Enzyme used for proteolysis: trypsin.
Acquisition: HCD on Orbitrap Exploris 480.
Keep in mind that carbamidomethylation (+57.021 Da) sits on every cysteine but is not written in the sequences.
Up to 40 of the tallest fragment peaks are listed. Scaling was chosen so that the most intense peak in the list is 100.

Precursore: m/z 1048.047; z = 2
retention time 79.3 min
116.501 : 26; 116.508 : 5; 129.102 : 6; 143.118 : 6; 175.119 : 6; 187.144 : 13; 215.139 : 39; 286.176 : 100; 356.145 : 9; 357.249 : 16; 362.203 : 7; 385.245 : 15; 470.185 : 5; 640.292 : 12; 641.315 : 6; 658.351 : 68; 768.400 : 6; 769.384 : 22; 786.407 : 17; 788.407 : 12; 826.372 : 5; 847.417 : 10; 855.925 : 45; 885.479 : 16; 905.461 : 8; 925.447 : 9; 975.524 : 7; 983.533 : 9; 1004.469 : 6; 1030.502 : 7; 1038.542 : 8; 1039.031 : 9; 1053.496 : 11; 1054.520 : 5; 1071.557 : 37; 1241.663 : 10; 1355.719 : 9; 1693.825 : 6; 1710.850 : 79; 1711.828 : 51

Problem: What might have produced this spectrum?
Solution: TLAVPEENGIWVQPAQNTK (confidence 0.99)

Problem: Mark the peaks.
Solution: 286.176 is b3, 1710.850 is y15, 658.351 is y6, 855.925 is y15²⁺, 215.139 is b2, 1071.557 is y9, 769.384 is y7-NH3, 786.407 is y7, 885.479 is y8, 357.249 is a4, 385.245 is b4, 187.144 is a2, 640.292 is int. PEENGI, 847.417 is y15-NH3²⁺, 1241.663 is y11, 356.145 is int. PEE, 1039.031 is precursor-H2O²⁺, 905.461 is y16²⁺, 362.203 is y3, 768.400 is y7-H2O, 1693.825 is y15-NH3, 129.102 is y1-H2O, 470.185 is int. PEEN

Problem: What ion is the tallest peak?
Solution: The peak at m/z 286.176 comes from b3, that is, the first 3 residues (TLA), charge 1+.